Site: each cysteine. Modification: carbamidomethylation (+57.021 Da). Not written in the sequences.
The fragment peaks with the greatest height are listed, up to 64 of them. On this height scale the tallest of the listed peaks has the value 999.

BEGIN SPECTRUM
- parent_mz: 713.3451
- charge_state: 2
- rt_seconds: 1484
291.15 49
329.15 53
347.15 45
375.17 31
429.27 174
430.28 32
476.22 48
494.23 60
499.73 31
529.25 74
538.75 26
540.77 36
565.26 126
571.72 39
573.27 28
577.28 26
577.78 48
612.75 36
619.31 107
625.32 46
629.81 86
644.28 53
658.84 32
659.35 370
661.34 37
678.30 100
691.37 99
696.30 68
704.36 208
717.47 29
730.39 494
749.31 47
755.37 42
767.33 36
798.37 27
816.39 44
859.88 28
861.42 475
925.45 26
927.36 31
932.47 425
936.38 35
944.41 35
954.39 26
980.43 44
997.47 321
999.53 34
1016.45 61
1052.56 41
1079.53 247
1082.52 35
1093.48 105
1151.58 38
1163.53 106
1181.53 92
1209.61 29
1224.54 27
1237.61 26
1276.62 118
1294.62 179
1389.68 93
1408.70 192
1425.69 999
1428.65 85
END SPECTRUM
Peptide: TSSAFAMAGQDALR (prob. 0.90)
Mods: none
Calculated mass: 1424.6718 Da
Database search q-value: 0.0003
Precursor neutral mass: 1424.676 Da
Residues whose order the peaks leave open: T1-S2, S3-A4, G9-R14
Peak annotations: 659.35 [y6] | 730.39 [y7] | 861.42 [y8] | 932.47 [y9] | 1079.53 [y10] | 1237.61 [y12] | 619.31 [y12++] | 347.15 [b4] | 494.23 [b5] | 565.26 [b6] | 696.30 [b7] | 767.33 [b8] | 329.15 [b4-H2O] | 476.22 [b5-H2O] | 678.30 [b7-H2O] | 1425.69 [prec]

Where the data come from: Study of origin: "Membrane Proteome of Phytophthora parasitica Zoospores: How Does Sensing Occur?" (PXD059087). Sampled organism(s): Phytophthora nicotianae. Cleaved with trypsin. MS instrument: timsTOF Pro.